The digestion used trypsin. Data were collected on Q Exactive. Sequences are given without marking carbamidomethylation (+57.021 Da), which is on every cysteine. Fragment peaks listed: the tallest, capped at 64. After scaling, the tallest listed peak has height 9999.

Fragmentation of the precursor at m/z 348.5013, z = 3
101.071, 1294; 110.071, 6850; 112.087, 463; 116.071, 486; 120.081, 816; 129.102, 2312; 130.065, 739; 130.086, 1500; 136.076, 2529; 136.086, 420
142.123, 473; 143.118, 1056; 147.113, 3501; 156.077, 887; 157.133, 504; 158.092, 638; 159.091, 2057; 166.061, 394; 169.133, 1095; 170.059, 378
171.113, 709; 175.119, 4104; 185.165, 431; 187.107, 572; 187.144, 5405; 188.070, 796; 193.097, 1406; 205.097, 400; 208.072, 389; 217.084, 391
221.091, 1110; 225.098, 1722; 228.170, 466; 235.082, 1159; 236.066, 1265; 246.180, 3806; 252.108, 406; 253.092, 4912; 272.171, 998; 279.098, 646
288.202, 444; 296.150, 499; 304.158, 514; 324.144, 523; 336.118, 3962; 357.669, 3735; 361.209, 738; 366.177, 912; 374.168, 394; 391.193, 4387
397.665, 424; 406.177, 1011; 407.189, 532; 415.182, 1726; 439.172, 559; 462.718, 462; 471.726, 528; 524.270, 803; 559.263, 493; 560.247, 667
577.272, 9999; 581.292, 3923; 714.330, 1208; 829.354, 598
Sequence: TLDHWSER (0.99)
Precursor mass error: -1.1 ppm
Matched intensity: 56%
Measured neutral mass: 1042.482 Da
Order not fixed by the main ion series: none
Peak identities:
101.071, 1294 <unknown>; 110.071, 6850 <Imm-H>; 112.087, 463 <Imm-R-NH3>; 116.071, 486 <unknown>; 120.081, 816 <unknown>; 129.102, 2312 <unknown>; 130.065, 739 <unknown>; 130.086, 1500 <unknown>; 136.076, 2529 <unknown>; 136.086, 420 <unknown>
142.123, 473 <unknown>; 143.118, 1056 <unknown>; 147.113, 3501 <unknown>; 156.077, 887 <unknown>; 157.133, 504 <unknown>; 158.092, 638 <y(1)-NH3>; 159.091, 2057 <Imm-W>; 166.061, 394 <unknown>; 169.133, 1095 <unknown>; 170.059, 378 <unknown>
171.113, 709 <unknown>; 175.119, 4104 <y(1)>; 185.165, 431 <unknown>; 187.107, 572 <unknown>; 187.144, 5405 <a(2)>; 188.070, 796 <unknown>; 193.097, 1406 <unknown>; 205.097, 400 <unknown>; 208.072, 389 <unknown>; 217.084, 391 <internal SE>
221.091, 1110 <unknown>; 225.098, 1722 <internal DH-CO>; 228.170, 466 <unknown>; 235.082, 1159 <unknown>; 236.066, 1265 <unknown>; 246.180, 3806 <unknown>; 252.108, 406 <unknown>; 253.092, 4912 <internal DH>; 272.171, 998 <unknown>; 279.098, 646 <unknown>
288.202, 444 <unknown>; 296.150, 499 <internal HW-CO>; 304.158, 514 <y(2)>; 324.144, 523 <internal HW>; 336.118, 3962 <unknown>; 357.669, 3735 <y(5)^2>; 361.209, 738 <unknown>; 366.177, 912 <internal LDH>; 374.168, 394 <y(3)-NH3>; 391.193, 4387 <y(3)>
397.665, 424 <unknown>; 406.177, 1011 <y(6)-H2O^2>; 407.189, 532 <unknown>; 415.182, 1726 <y(6)^2>; 439.172, 559 <internal DHW>; 462.718, 462 <y(7)-H2O^2>; 471.726, 528 <y(7)^2>; 524.270, 803 <unknown>; 559.263, 493 <y(4)-H2O>; 560.247, 667 <y(4)-NH3>
577.272, 9999 <y(4)>; 581.292, 3923 <unknown>; 714.330, 1208 <y(5)>; 829.354, 598 <y(6)>